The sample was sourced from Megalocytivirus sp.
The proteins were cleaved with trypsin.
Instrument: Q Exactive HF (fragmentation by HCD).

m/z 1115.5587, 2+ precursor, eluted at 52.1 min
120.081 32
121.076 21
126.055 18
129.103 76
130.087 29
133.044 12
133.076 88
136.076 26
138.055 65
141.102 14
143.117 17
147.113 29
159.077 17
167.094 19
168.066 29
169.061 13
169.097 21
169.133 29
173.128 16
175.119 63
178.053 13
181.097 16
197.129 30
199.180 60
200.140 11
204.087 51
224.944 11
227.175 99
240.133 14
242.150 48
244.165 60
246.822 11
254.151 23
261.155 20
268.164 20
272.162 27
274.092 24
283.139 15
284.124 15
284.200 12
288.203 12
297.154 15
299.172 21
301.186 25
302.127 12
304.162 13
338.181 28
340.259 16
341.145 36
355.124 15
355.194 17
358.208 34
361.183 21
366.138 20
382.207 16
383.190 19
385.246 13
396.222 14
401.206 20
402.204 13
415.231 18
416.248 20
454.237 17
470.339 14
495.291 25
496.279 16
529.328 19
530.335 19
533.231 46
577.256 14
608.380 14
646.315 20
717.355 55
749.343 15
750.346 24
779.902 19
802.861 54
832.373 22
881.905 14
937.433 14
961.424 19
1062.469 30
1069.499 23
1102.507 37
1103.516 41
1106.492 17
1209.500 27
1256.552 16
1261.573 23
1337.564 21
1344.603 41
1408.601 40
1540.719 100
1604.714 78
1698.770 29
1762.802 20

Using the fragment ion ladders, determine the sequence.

Converting the precursor at m/z 1115.5587 (2+) to neutral mass gives 2229.103 Da.

y ions in order from the C-terminus, measured from water plus a proton (19.018):
y1 175.119: +156.101 = R
y2 304.162: +129.043 = E
y3 361.183: +57.021 = G
y4 533.231: +172.048 = D(+57.02)
y5 646.315: +113.084 = L/I
y6 717.355: +71.040 = A
y7 832.373: +115.018 = D
y8 961.424: +129.051 = E
y9 1062.469: +101.045 = T
y10 1209.500: +147.031 = M(+15.99)
y11 1337.564: +128.064 = Q
y12 1408.601: +71.037 = A
y14 1604.714: +196.113 = possibly P + V
y16 1762.802: +158.088 = possibly A + S, or G + T
Spacing between the final y ion and MH+: 467.31 = residues left unassigned

The b series goes from the N-terminus, and its starting value is a proton (1.007):
b2 227.175: +226.168 = tentatively L/I + L/I
b3 340.259: +113.084 = L/I

From b 340.259, y 1762.802 and the neutral mass: 128.06 = Q

Sequence with mass gaps: {226.168}LQ{158.088}{196.113}AQM[Oxidation]TEDALD[Carbamidomethyl]GER. I and L are not distinguished.

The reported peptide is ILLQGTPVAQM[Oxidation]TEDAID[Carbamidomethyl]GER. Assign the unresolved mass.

IL weighs 226.168, for the gap of 226.168.
GT weighs 158.069, for the gap of 158.088.
PV weighs 196.121, for the gap of 196.113.
The whole peptide comes to 2229.095 Da, against 2229.103 measured.

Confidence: 0.90
Peaks accounted for:
175.119,y1+
199.180,a2+
227.175,b2+
268.164,int. PVA
299.172,int. LQG
304.162,y2+
340.259,b3+
361.183,y3+
396.222,int. PVAQ
533.231,y4+
608.380,b6-H2O+
646.315,y5+
717.355,y6+
802.861,y14++
832.373,y7+
881.905,y16++
961.424,y8+
1062.469,y9+
1209.500,y10+
1337.564,y11+
1344.603,y12-CH4SO+
1408.601,y12+
1540.719,y14-CH4SO+
1604.714,y14+
1762.802,y16+